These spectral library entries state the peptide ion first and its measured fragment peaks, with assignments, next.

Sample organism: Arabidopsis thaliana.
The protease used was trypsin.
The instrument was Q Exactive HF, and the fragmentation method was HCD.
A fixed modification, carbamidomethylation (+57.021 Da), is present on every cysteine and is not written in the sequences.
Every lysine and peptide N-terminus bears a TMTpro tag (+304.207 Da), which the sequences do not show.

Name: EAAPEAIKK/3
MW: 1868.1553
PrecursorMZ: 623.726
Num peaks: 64
110.072 107
155.082 141
173.150 101
175.119 141
224.103 97
230.170 865
232.177 188
242.114 135
268.202 121
281.124 472
298.140 114 int(APE)
299.135 578
305.214 491 tag ion
384.224 152
388.288 237
389.714 86
404.284 76
406.262 102 a1
412.220 88
420.241 84
434.257 462 b1
451.320 999 y1
461.305 134
505.295 416 b2
508.342 91
548.336 116 a3
564.404 166
573.352 390
576.332 630 b3
586.331 132
647.423 286 y6++
651.436 171
674.828 231
726.497 78
727.500 86
728.504 115
748.489 448
802.427 137 b5
820.505 78
835.521 234
855.019 98
855.521 127
856.020 160
856.523 248
857.024 338
857.526 415
873.464 143 b6
883.622 98 y2
986.553 152 b7
989.593 92
990.578 172
1090.620 88
1091.626 94
1136.714 93
1137.718 123
1138.744 159
1139.724 123
1192.553 80
1193.532 100
1293.840 122 y6
1554.914 112
1556.925 155
1558.929 194
1560.935 124
Estimated confidence: near certain, 99%

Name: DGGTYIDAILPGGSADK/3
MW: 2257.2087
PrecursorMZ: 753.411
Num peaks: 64
102.055 56
110.072 48
120.081 191
136.076 903 immonium Y
155.081 173 int(PG)
159.076 56 int(GT)
175.119 50
183.149 46
212.103 146 int(PGG)
229.118 228 int(ID)
230.170 358
232.177 80
249.159 49
281.124 62
299.134 76 int(PGGS)
300.155 78 int(IDA)
305.214 287 tag ion
352.161 53
376.698 60
385.703 55
388.288 157
390.695 226
392.181 189 int(YID)
399.701 147
404.282 52
420.241 572 b1
451.319 906 y1
456.243 177
468.259 325 y7++
477.263 54 b2
485.198 74 int(PGGSAD)
504.751 114
507.273 62
508.342 49
513.756 50
517.367 60
522.357 57
534.284 95 b3
549.282 66
566.347 336 y2
580.340 102
617.321 298 b4-H2O
635.331 701 b4
637.384 189 y3
662.366 66
682.335 104
724.415 111 y4
749.399 120
770.398 75 a5
780.384 133 b5-H2O
781.447 121
797.392 46
798.394 999 b5
832.434 94
838.458 275 y6
911.478 94 b6
917.500 60 y7-H2O
920.009 47
935.510 673 y7
1026.505 392 b7
1051.065 70
1051.565 100
1097.541 444 b8
1210.627 91 b9
Estimated confidence: near certain, 99%

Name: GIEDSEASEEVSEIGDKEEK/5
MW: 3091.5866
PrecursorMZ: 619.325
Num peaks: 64
102.056 286 immonium E
120.081 371
136.076 387
159.092 125
171.077 71
175.119 131
182.082 135
189.087 78
199.072 87
217.082 206
217.134 340
219.786 70
230.171 140
239.103 73
245.129 148
275.175 126
280.691 93
288.203 566
302.150 224
303.170 118
305.214 392 tag ion
338.691 73
346.125 62 int(SEE)
362.237 76 b1
387.240 105
388.288 570
405.315 76
447.326 171 a2
451.320 999 y1
475.320 192 b2
522.358 62
538.353 62
548.333 97
548.382 68
560.373 472
562.353 66 y2-H2O
564.403 68
576.332 144
579.379 58
580.363 166 y2
604.365 116 b3
605.361 67 int(GDK)
606.342 95
621.388 74
628.871 63 y5++
631.371 61
649.384 526
657.381 189 y6++
673.388 109
676.374 63
678.324 431
694.402 63
709.404 62 y3
719.390 157 b4
720.386 288
788.410 89 b5-H2O
789.464 65
793.351 697
806.428 72 b5
906.434 108
963.476 361
964.459 170
1110.554 188
1207.610 75
Estimated confidence: near certain, 99%

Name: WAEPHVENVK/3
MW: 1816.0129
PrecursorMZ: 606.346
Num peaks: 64
101.072 36
102.056 133 immonium E
110.072 588 immonium H
120.081 78
136.076 148
158.093 38
166.061 85
175.119 157
207.124 289 int(PH-CO)
209.140 49 int(HV-CO)
230.171 268
232.177 68
235.119 355 int(PH)
237.135 42 int(HV)
248.194 31
305.215 228 tag ion
334.188 51 int(PHV)
376.251 30
388.288 114
406.262 52
418.298 62
420.241 90
440.244 32
449.249 190
451.320 650 y1
461.304 40
463.245 270 b5++
463.299 67 a1
491.294 213 b1
508.345 34
512.781 31 b6++
515.306 48 y6++
518.267 43
548.375 37
550.389 152 y2
562.331 313 b2
564.405 86
574.342 48
577.304 31 b7++
577.803 32 b7++ iso1
608.313 32
634.323 33 b8++
638.386 33
648.352 108
663.379 127 a3
664.434 151 y3
676.344 36 int(PHVENV)
690.370 47
691.374 999 b3
704.408 39
705.413 70
725.416 35
738.416 38
761.438 33
775.464 45 y4-H2O
776.455 35 y4-NH3
788.425 195 b4
793.474 219 y4
892.544 108 y5
925.486 41 b5
1052.634 35
1054.648 42
1055.648 53
1056.653 88
Estimated confidence: near certain, 99%

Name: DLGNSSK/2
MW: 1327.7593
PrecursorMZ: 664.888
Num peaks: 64
173.150 85
175.119 48
175.157 48
178.167 47
230.171 798
232.177 174
248.194 54
305.214 404 tag ion
388.288 180
392.246 135 a1
420.241 670 b1
449.268 122
451.320 413 y1
505.331 51 a2
520.342 112 y2-H2O
533.326 146 b2
538.353 215 y2
548.337 223
565.363 260
590.348 107 b3
625.385 159 y3
633.390 70
647.405 114
655.394 59
655.885 93 precursor-H2O++
656.379 65 precursor-NH3++
680.390 133
704.391 205 b4
705.384 47
739.429 88 y4
752.407 44
753.412 45
754.415 56
762.432 166
763.433 325
779.461 69
780.462 101
791.422 137 b5
796.449 201 y5
860.442 55 b6-H2O
877.475 92
878.454 113 b6
895.483 81
896.464 74
909.533 242 y6
936.552 59
943.492 48
1023.583 77
1024.562 111
1081.613 44
1098.625 97
1099.608 140
1151.651 59
1152.635 73
1153.641 114
1154.637 146
1155.641 216
1157.657 51
1167.656 93
1168.645 259
1169.643 314
1170.656 491
1171.656 715
1172.662 999
Estimated confidence: near certain, 99%